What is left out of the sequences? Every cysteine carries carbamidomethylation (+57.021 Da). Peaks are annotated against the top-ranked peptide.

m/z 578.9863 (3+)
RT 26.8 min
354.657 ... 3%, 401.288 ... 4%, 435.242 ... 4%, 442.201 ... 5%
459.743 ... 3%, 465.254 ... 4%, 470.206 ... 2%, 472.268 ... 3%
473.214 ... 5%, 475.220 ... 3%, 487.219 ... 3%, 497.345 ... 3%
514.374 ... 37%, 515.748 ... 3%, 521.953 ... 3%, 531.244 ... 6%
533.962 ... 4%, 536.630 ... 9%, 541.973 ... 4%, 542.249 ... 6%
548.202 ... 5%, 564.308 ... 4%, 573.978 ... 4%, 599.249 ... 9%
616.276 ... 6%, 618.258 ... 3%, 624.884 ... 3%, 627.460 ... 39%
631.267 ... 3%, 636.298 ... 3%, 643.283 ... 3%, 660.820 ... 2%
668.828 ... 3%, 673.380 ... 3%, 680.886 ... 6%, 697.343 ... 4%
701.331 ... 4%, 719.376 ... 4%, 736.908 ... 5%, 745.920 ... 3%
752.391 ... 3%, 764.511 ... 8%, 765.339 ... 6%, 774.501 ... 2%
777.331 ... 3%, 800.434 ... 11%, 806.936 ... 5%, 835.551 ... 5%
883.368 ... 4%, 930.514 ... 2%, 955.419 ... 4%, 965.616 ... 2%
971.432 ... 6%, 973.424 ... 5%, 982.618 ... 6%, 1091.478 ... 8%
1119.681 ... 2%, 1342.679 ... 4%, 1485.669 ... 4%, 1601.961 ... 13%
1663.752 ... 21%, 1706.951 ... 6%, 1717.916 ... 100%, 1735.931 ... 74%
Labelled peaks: y5 at 627.460, y4 at 514.374, b6-NH3 at 599.249, b10-NH3 at 1091.478, y6 at 764.511, y8 at 982.618, b9 at 971.432, b6 at 616.276, y7 at 835.551, y13^2+ at 736.908, b8-NH3 at 883.368, y3 at 401.288, y4-NH3 at 497.345, y9 at 1119.681
Peptide call: YVGGQE[Dehydrated]HFAHLLILR (confidence 0.70); else another sequence or form (confidence 0.30)

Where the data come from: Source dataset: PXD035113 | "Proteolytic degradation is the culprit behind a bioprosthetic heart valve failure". Organism of origin: Homo sapiens. Protease: trypsin. The instrument was maXis.